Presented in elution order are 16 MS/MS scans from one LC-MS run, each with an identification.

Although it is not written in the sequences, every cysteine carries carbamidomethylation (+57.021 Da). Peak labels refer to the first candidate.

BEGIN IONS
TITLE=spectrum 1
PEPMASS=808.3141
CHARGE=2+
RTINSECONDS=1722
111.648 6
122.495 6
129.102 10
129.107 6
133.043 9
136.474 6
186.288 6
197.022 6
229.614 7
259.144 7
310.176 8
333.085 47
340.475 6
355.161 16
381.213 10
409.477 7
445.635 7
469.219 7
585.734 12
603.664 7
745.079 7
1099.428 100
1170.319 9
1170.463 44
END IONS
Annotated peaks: 133.043 (Imm-C(cam)); 333.085 (b3); 585.734 (y9++); 1099.428 (y8); 1170.463 (y9)
Putative IDs:
  GDCIAPNTCECYR (0.90)
Mods: only the fixed ones; Bonds covered: 3 of 12; Stretches of unproven order: G1-C3, P6-R13

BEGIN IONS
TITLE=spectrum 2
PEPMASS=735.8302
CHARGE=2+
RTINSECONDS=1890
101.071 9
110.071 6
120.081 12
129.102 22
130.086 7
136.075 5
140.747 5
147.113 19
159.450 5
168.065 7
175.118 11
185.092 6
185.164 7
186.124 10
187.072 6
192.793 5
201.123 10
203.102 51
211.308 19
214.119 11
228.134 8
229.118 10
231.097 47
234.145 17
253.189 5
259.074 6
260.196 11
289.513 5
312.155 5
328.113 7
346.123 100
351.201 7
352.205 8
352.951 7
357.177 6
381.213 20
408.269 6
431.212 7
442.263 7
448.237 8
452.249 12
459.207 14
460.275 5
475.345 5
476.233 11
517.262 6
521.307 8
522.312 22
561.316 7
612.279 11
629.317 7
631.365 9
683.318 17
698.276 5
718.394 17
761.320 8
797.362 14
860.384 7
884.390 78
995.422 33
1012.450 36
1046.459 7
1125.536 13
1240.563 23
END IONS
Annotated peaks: 101.071 (Imm-Q); 120.081 (Imm-F); 129.102 (y1-H2O); 130.086 (y1-NH3); 147.113 (y1); 201.123 (int DL-CO); 203.102 (a2); 229.118 (int DL); 231.097 (b2); 234.145 (y2); 328.113 (b3-H2O); 346.123 (b3); 357.177 (int DLQ); 381.213 (y3); 431.212 (a4); 452.249 (y4); 459.207 (b4); 612.279 (y5); 683.318 (y6); 797.362 (y7); 884.390 (y8); 995.422 (y9-NH3); 1012.450 (y9); 1125.536 (y10); 1240.563 (y11)
Putative IDs:
  TEDLQSNACAFSK (0.99)
Mods: only the fixed ones; Bonds covered: 11 of 12; From protein: Arsenite methyltransferase (LOC116293296, A0A6P8HJL2); Stretches of unproven order: T1-E2

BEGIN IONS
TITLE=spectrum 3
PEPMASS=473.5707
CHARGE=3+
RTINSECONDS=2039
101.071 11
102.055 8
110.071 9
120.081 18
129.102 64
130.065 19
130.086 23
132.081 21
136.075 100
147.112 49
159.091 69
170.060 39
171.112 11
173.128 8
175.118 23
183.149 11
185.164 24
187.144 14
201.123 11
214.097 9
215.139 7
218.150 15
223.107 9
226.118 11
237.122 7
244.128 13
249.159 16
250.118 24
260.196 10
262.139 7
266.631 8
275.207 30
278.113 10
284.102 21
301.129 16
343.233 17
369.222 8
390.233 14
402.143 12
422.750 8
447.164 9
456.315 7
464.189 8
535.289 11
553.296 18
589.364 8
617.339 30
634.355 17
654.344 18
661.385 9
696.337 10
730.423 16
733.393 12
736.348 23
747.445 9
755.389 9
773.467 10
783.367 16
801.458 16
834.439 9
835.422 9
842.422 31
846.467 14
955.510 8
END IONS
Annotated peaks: 129.102 (y1-H2O); 130.086 (y1-NH3); 136.075 (Imm-Y); 147.112 (y1); 159.091 (Imm-W); 275.207 (y2); 284.102 (b2-NH3); 301.129 (b2); 390.233 (y3); 447.164 (b3-NH3); 464.189 (b3); 535.289 (y4-H2O); 553.296 (y4); 654.344 (y5); 755.389 (y6); 842.422 (y7); 955.510 (y8)
Putative IDs:
  WNYISTTYDKK (0.99)
Mods: none; Bonds covered: 9 of 10; From protein: Uncharacterized protein LOC116289639 (LOC116289639, A0A6P8HA47); Stretches of unproven order: W1-N2

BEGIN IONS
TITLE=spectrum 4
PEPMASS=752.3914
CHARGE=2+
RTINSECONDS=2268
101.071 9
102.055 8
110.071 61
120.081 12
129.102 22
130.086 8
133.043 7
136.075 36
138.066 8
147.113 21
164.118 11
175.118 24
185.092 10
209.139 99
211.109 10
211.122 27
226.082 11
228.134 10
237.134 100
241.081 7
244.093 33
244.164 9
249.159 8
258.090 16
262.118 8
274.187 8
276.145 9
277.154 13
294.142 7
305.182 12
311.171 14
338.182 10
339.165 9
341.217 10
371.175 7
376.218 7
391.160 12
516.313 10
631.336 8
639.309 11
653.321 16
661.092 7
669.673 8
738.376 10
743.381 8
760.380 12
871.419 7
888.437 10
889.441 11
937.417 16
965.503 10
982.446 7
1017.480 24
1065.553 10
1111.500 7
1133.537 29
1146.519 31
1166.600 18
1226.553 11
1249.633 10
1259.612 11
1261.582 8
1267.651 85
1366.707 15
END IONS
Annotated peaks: 102.055 (Imm-E); 110.071 (Imm-H); 129.102 (y1-H2O); 130.086 (y1-NH3); 136.075 (Imm-Y); 147.113 (y1); 209.139 (a2); 228.134 (int LN); 237.134 (b2); 305.182 (y3); 338.182 (b3); 376.218 (y4); 639.309 (b6); 653.321 (y6); 738.376 (b7); 743.381 (parent-H2O++); 965.503 (b9); 1065.553 (y10); 1166.600 (y11); 1249.633 (y12-H2O); 1267.651 (y12); 1366.707 (y13)
Putative IDs:
  HVTTAEVLNYASAK (0.99)
Mods: none; Bonds covered: 11 of 13; From protein: Melanotransferrin-like (LOC116303713, A0A6P8IS45); Stretches of unproven order: A5-E6, S12-A13

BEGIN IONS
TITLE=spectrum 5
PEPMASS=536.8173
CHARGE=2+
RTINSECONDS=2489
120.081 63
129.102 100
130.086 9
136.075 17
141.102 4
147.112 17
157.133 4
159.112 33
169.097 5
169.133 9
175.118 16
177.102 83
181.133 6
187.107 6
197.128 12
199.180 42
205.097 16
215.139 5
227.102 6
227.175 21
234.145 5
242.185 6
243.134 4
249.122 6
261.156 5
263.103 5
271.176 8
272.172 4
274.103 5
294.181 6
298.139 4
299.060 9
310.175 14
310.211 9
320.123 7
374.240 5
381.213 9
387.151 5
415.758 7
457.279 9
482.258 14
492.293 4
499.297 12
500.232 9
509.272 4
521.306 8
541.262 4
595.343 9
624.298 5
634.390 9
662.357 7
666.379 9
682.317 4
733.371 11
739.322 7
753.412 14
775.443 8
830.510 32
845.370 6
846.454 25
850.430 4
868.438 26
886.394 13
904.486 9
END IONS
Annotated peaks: 129.102 (y1-H2O); 130.086 (y1-NH3); 147.112 (y1); 199.180 (a2); 227.175 (b2); 234.145 (y2); 733.371 (y7); 846.454 (y8)
Putative IDs:
  IILADEAISK (0.90)
Mods: none; Bonds covered: 4 of 9; From protein: Translation initiation factor eIF2B subunit delta (LOC116301905, A0A6P8IJH3); Stretches of unproven order: A4-I8
Another precursor seems to contribute: GFDSAITAYK/2 at m/z 536.77, with 205.097 (b2); 310.175 (y2); 320.123 (b3); 381.213 (y3); 482.258 (y4); 595.343 (y5); 666.379 (y6); 753.412 (y7); 868.438 (y8)

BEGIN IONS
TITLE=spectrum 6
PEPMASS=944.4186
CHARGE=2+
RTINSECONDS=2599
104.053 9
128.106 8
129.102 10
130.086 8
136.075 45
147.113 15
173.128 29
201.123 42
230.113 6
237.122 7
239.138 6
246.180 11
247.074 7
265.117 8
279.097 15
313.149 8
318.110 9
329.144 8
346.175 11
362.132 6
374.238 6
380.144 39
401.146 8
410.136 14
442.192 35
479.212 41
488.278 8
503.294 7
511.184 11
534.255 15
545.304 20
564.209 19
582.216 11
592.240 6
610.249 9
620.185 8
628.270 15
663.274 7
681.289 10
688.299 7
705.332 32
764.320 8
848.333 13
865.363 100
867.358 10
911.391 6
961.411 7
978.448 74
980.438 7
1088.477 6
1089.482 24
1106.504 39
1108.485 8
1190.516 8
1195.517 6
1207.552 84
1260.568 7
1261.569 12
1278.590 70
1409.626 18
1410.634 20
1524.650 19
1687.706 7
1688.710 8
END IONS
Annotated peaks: 104.053 (Imm-M); 129.102 (y1-H2O); 130.086 (y1-NH3); 136.075 (Imm-Y); 147.113 (y1); 173.128 (a2); 201.123 (b2); 230.113 (int TQ); 237.122 (int TY-CO); 246.180 (y2); 247.074 (int DM); 265.117 (int TY); 279.097 (int YD); 318.110 (int DMA); 346.175 (b3-H2O); 362.132 (int TYD-H2O); 374.238 (y3); 380.144 (int TYD); 410.136 (int YDM); 479.212 (b4); 488.278 (y4); 511.184 (int TYDM); 545.304 (y5); 592.240 (b5-H2O); 610.249 (b5); 663.274 (b6-H2O); 681.289 (b6); 688.299 (y6-NH3); 705.332 (y6); 764.320 (b7-H2O); 848.333 (y7-NH3); 865.363 (y7); 961.411 (y8-NH3); 978.448 (y8); 1089.482 (y9-NH3); 1106.504 (y9); 1190.516 (y10-NH3); 1207.552 (y10); 1260.568 (y11-H2O); 1261.569 (y11-NH3); 1278.590 (y11); 1409.626 (y12); 1410.634 (y12 iso1); 1524.650 (y13); 1687.706 (y14); 1688.710 (y14 iso1)
Putative IDs:
  VTYDMATQICCGNQVK (0.90)
Mods: only the fixed ones; Bonds covered: 14 of 15; From protein: Galaxin-like (LOC116287648, A0A6P8H1B7); Stretches of unproven order: V1-T2

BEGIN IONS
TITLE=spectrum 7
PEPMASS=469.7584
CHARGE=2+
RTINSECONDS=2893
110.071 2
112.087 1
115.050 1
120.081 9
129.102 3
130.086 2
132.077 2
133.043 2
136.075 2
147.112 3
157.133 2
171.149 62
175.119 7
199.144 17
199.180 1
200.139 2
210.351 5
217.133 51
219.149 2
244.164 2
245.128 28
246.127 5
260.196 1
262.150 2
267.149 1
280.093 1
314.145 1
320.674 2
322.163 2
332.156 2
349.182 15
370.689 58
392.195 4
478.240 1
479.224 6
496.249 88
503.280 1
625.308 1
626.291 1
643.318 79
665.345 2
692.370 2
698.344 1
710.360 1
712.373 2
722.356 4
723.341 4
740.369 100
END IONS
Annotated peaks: 112.087 (Imm-R-NH3); 120.081 (Imm-F); 171.149 (a2); 175.119 (y1); 199.144 (b2); 217.133 (int PF-CO); 245.128 (int PF); 262.150 (y2); 322.163 (y5++); 332.156 (y3-NH3); 349.182 (y3); 370.689 (y6++); 392.195 (int PFF); 478.240 (y4-H2O); 479.224 (y4-NH3); 496.249 (y4); 625.308 (y5-H2O); 626.291 (y5-NH3); 643.318 (y5); 722.356 (y6-H2O); 723.341 (y6-NH3); 740.369 (y6)
Putative IDs:
  VVPFFSSR (0.99)
Mods: none; Bonds covered: 6 of 7; From protein: Uncharacterized protein LOC116287357 (LOC116287357, A0A6P8H0D8); Stretches of unproven order: none

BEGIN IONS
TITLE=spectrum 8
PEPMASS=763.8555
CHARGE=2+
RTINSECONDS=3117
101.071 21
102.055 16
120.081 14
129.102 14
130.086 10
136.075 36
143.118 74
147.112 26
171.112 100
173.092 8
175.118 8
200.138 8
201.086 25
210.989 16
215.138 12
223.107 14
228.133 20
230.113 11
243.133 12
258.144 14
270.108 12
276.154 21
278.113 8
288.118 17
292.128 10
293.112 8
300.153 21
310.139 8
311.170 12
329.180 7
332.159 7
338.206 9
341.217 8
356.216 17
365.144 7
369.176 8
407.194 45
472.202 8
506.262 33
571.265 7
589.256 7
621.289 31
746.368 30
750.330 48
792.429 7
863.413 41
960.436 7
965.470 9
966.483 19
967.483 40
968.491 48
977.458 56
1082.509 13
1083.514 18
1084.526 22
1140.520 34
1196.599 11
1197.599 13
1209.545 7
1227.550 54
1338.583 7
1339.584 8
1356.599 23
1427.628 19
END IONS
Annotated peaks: 102.055 (Imm-E); 129.102 (y1-H2O); 130.086 (y1-NH3); 136.075 (Imm-Y); 143.118 (a2); 147.112 (y1); 171.112 (b2); 173.092 (int AE-CO); 200.138 (int NL-CO); 201.086 (int AE); 215.138 (int LE-CO); 228.133 (int NL); 243.133 (int LE); 258.144 (y2-H2O); 270.108 (int AES-H2O); 276.154 (y2); 278.113 (int YN); 288.118 (int AES); 300.153 (b3); 365.144 (int SYN); 369.176 (b4-H2O); 407.194 (y3); 472.202 (int NLED); 506.262 (y4); 621.289 (y5); 750.330 (y6); 863.413 (y7); 960.436 (y8-NH3); 977.458 (y8); 1140.520 (y9); 1209.545 (y10-H2O); 1227.550 (y10); 1338.583 (y11-H2O); 1339.584 (y11-H2O iso1); 1356.599 (y11); 1427.628 (y12)
Putative IDs:
  VAESYNLEDVMEK (0.99)
Mods: none; Bonds covered: 12 of 12; Stretches of unproven order: none

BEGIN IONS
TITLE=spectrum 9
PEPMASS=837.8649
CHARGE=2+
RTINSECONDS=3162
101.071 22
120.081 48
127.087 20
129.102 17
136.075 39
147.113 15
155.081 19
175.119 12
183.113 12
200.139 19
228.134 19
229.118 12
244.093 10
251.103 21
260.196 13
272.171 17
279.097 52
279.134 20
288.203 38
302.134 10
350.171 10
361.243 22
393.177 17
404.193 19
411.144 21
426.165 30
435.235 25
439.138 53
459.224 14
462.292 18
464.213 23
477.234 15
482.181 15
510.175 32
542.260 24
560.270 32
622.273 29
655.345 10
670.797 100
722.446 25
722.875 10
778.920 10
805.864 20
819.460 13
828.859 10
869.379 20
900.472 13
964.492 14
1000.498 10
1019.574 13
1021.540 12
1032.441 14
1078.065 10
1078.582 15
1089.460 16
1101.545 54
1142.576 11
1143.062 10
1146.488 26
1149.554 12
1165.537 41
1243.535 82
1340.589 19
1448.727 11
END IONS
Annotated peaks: 120.081 (Imm-F); 136.075 (Imm-Y); 175.119 (y1); 272.171 (y2); 435.235 (y3); 622.273 (y11++); 670.797 (y12++); 828.859 (parent-H2O++); 869.379 (y7); 1032.441 (y8); 1089.460 (y9); 1146.488 (y10); 1243.535 (y11); 1340.589 (y12)
Putative IDs:
  GGYGPPGGYGFDDYPR (0.99)
Mods: none; Bonds covered: 9 of 15; From protein: Zinc finger CCCH domain-containing protein 10-like (LOC116289440, A0A6P8HAU5); Stretches of unproven order: G1-G4, G10-D13

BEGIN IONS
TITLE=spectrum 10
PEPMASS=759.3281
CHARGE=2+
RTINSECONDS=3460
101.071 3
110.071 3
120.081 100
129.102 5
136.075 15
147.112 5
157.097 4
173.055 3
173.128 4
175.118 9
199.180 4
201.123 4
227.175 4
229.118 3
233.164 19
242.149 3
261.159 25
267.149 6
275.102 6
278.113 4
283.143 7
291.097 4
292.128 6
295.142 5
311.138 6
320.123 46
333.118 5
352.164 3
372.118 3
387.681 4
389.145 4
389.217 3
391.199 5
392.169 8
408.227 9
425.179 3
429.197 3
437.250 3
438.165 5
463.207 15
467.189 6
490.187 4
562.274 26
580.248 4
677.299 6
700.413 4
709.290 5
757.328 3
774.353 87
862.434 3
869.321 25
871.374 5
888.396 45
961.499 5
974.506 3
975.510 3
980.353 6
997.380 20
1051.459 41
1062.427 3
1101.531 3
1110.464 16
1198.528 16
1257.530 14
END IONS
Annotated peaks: 120.081 (Imm-F); 136.075 (Imm-Y); 173.055 (b2); 175.118 (y1); 267.149 (int FF-CO); 278.113 (int YN); 283.143 (int FY-CO); 292.128 (a3); 295.142 (int FF); 311.138 (int FY); 320.123 (b3); 352.164 (int GFF); 387.681 (y7++); 392.169 (y3); 425.179 (int FYN); 463.207 (y4); 467.189 (b4); 562.274 (y5); 677.299 (y6); 757.328 (y7-NH3); 774.353 (y7); 871.374 (y8-NH3); 888.396 (y8); 1051.459 (y9); 1198.528 (y10)
Putative IDs:
  DGFFYNPDVAGCR (0.99)
Mods: only the fixed ones; Bonds covered: 10 of 12; From protein: MAM and LDL-receptor class A domain-containing protein 2-like (LOC116297172, A0A6P8I808); Stretches of unproven order: D1-G2, G11-C12

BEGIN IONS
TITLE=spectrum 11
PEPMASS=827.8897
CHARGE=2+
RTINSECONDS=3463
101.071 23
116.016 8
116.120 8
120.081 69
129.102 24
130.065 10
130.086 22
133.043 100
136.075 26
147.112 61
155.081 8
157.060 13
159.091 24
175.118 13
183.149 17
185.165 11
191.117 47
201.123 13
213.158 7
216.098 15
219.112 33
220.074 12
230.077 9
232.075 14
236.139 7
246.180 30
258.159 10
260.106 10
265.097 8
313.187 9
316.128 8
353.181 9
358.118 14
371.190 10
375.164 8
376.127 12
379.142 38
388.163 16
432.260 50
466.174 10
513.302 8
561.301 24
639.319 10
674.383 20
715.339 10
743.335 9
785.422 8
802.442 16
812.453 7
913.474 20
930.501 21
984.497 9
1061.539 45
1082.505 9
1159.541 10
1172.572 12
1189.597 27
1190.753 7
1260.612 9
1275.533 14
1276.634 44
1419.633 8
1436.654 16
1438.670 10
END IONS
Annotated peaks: 101.071 (Imm-Q); 120.081 (Imm-F); 129.102 (y1-H2O); 130.086 (y1-NH3); 133.043 (Imm-C(cam)); 147.112 (y1); 159.091 (Imm-W); 191.117 (a2); 216.098 (int SQ); 219.112 (b2); 232.075 (int AC); 246.180 (y2); 260.106 (int QM); 316.128 (int EW); 353.181 (int QLE-H2O); 358.118 (int CSQ-H2O); 371.190 (int QLE); 376.127 (int CSQ); 379.142 (b3); 388.163 (int QMQ); 432.260 (y3); 466.174 (b4); 561.301 (y4); 674.383 (y5); 785.422 (y6-NH3); 802.442 (y6); 913.474 (y7-NH3); 930.501 (y7); 1061.539 (y8); 1172.572 (y9-NH3); 1189.597 (y9); 1276.634 (y10); 1419.633 (y11-NH3); 1436.654 (y11)
Putative IDs:
  FACSQMQQLEWVK (0.99)
Mods: only the fixed ones; Bonds covered: 11 of 12; From protein: alpha-mannosidase (LOC116306334, A0A6P8J3R6); Stretches of unproven order: F1-A2

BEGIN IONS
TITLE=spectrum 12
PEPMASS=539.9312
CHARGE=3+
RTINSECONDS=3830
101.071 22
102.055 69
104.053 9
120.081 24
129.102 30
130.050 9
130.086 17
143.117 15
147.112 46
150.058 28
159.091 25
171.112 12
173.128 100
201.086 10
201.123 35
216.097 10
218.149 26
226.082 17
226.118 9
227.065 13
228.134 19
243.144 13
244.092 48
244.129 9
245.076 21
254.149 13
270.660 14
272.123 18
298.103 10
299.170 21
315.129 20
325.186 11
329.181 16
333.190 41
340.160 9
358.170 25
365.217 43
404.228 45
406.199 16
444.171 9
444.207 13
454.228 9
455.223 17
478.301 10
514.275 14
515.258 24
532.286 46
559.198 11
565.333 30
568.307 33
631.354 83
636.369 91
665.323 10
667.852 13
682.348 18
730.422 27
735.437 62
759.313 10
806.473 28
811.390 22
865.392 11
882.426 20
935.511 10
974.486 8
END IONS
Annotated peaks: 101.071 (Imm-Q); 102.055 (Imm-E); 129.102 (y1-H2O); 130.086 (y1-NH3); 147.112 (y1); 159.091 (Imm-W); 173.128 (a2); 201.123 (b2); 299.170 (int VQA); 315.129 (int QDA); 329.181 (b3); 333.190 (y2); 404.228 (y3); 444.171 (int QDAE); 444.207 (b4); 514.275 (y4-H2O); 515.258 (y4-NH3); 532.286 (y4); 631.354 (y5); 730.422 (y6); 759.313 (b7); 974.486 (y8)
Putative IDs:
  SIQDAEDEVVQAWK (0.99)
Mods: none; Bonds covered: 11 of 13; From protein: Spectrin beta chain (LOC116290061, A0A6P8HCV3); Stretches of unproven order: S1-I2, A5-E6
Another precursor seems to contribute: NKDPINEAVASIFAK/3 at m/z 539.63, with 218.149 (y2); 243.144 (b2); 358.170 (b3); 365.217 (y3); 455.223 (b4); 478.301 (y4); 565.333 (y5); 568.307 (b5); 636.369 (y6); 682.348 (b6); 735.437 (y7); 806.473 (y8); 811.390 (b7); 882.426 (b8); 935.511 (y9)

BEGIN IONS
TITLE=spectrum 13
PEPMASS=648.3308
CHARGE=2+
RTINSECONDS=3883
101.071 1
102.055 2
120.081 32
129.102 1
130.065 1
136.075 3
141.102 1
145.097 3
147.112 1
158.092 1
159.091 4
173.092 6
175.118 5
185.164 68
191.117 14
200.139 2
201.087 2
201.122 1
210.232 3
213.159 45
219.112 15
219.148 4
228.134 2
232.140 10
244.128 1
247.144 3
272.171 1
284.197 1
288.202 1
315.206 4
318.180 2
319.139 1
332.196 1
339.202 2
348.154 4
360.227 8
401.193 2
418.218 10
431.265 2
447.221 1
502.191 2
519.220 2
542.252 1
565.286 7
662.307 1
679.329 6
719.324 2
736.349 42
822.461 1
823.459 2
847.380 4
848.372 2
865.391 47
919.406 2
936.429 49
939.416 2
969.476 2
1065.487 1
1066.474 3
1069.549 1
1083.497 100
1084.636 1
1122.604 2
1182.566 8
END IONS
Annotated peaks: 102.055 (Imm-E); 120.081 (Imm-F); 158.092 (y1-NH3); 159.091 (Imm-W); 173.092 (int AE-CO); 175.118 (y1); 185.164 (a2); 191.117 (int FA-CO); 201.087 (int AE); 213.159 (b2); 219.112 (int FA); 219.148 (int VF-CO); 232.140 (y2); 247.144 (int VF); 318.180 (int VFA); 319.139 (int GNF); 348.154 (int FAE); 360.227 (b3); 401.193 (y3-NH3); 418.218 (y3); 431.265 (b4); 447.221 (int VFAE); 542.252 (y9++); 565.286 (y4); 662.307 (y5-NH3); 679.329 (y5); 719.324 (y6-NH3); 736.349 (y6); 847.380 (y7-H2O); 848.372 (y7-NH3); 865.391 (y7); 919.406 (y8-NH3); 936.429 (y8); 1065.487 (y9-H2O); 1066.474 (y9-NH3); 1083.497 (y9); 1182.566 (y10)
Putative IDs:
  IVFAEGNFWGR (0.99)
Mods: none; Bonds covered: 10 of 10; From protein: Ornithine aminotransferase (LOC116303457, A0A6P8IRH7); Stretches of unproven order: none

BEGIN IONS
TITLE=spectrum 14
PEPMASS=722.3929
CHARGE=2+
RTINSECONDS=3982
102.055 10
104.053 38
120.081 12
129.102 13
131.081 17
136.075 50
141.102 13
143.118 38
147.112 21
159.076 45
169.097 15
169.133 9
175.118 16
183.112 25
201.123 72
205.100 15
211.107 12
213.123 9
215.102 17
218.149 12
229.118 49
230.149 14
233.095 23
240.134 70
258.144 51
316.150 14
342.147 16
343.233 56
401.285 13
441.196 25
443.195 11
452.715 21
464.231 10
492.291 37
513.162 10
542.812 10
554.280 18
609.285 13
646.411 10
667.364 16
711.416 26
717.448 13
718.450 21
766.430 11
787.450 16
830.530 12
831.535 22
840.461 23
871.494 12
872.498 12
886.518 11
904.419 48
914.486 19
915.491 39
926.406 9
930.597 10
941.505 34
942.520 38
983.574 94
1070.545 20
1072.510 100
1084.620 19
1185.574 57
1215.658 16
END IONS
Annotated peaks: 102.055 (a1); 104.053 (Imm-M); 129.102 (y1-H2O); 147.112 (y1); 201.123 (a2); 211.107 (b2-H2O); 218.149 (y2); 229.118 (b2); 342.147 (b3-H2O); 441.196 (int PVED); 443.195 (b4-H2O); 492.291 (y9++); 542.812 (y10++); 554.280 (int PVEDL); 667.364 (int PVEDLI); 787.450 (y7); 886.518 (y8); 983.574 (y9); 1084.620 (y10); 1215.658 (y11)
Putative IDs:
  EVMTPVEDLIVAK (0.99)
Mods: none; Bonds covered: 7 of 12; From protein: Inosine-5'-monophosphate dehydrogenase (LOC116305143, A0A6P8IV62); Stretches of unproven order: E1-V2, E7-V11

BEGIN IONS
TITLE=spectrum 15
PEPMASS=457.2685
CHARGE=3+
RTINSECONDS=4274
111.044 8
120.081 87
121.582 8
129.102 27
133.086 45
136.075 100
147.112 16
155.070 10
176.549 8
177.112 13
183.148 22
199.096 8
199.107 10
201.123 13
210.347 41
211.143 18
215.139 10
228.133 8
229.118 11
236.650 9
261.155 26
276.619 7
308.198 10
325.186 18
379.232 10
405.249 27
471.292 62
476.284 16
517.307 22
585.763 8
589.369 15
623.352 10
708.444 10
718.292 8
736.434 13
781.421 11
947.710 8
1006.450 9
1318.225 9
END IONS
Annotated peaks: 120.081 (Imm-F); 129.102 (y1-H2O); 136.075 (Imm-Y); 147.112 (y1); 183.148 (a2); 211.143 (b2); 228.133 (int LN); 261.155 (y2); 308.198 (b3); 325.186 (int PLN); 379.232 (int PPLA); 405.249 (b4); 471.292 (y4); 476.284 (int PPPLA); 589.369 (b6); 623.352 (int PPPLAF); 708.444 (a7); 736.434 (b7); 781.421 (y6)
Putative IDs:
  LPPPLAFYPLNK (0.98)
Mods: none; Bonds covered: 8 of 11; From protein: Uncharacterized protein LOC116289639 (LOC116289639, A0A6P8HA47); Stretches of unproven order: L1-P2, L5-A6, P9-L10

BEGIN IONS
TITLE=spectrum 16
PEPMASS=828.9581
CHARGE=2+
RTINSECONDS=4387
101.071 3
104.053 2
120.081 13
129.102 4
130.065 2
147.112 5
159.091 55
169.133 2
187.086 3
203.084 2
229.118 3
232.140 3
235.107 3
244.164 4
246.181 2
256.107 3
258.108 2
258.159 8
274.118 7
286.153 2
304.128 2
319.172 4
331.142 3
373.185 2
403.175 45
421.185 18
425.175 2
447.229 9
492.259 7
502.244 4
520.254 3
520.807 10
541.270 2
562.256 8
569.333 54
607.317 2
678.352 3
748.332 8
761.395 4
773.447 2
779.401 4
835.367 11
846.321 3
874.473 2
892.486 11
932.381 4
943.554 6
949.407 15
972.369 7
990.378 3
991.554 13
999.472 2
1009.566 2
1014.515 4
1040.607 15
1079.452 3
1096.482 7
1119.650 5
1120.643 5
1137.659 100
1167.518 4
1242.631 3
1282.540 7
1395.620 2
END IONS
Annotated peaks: 101.071 (Imm-Q); 120.081 (Imm-F); 129.102 (y1-H2O); 147.112 (y1); 159.091 (Imm-W); 235.107 (b2); 246.181 (y2); 256.107 (int SW-H2O); 258.159 (int WV-CO); 274.118 (int SW); 286.153 (int WV); 373.185 (int SWV); 403.175 (b3-H2O); 421.185 (b3); 492.259 (a4); 502.244 (b4-H2O); 520.254 (b4); 520.807 (y10++); 569.333 (y11++); 607.317 (int PPGLNQ); 773.447 (y7); 943.554 (y9); 1040.607 (y10); 1119.650 (y11-H2O); 1120.643 (y11-H2O iso1); 1137.659 (y11)
Putative IDs:
  FSWVPPGLNQATLVK (0.99)
Mods: none; Bonds covered: 8 of 14; From protein: Testin-like isoform X1 (LOC116301239, A0A6P8IH80); Stretches of unproven order: F1-S2, G7-L8, N9-L13
Another precursor seems to contribute: MAQEQEEGSVLDAFNSWDQSGR/3 at m/z 828.70, with 203.084 (b2); 232.140 (y2); 319.172 (y3); 331.142 (b3); 447.229 (y4); 562.256 (y5); 748.332 (y6); 835.367 (y7); 846.321 (b7); 949.407 (y8); 990.378 (b9); 1096.482 (y9); 1167.518 (y10); 1282.540 (y11); 1395.620 (y12)

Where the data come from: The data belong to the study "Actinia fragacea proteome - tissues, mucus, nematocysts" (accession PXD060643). Organism of origin: Actinia fragacea. Enzyme: trypsin. The data come from Q Exactive HF.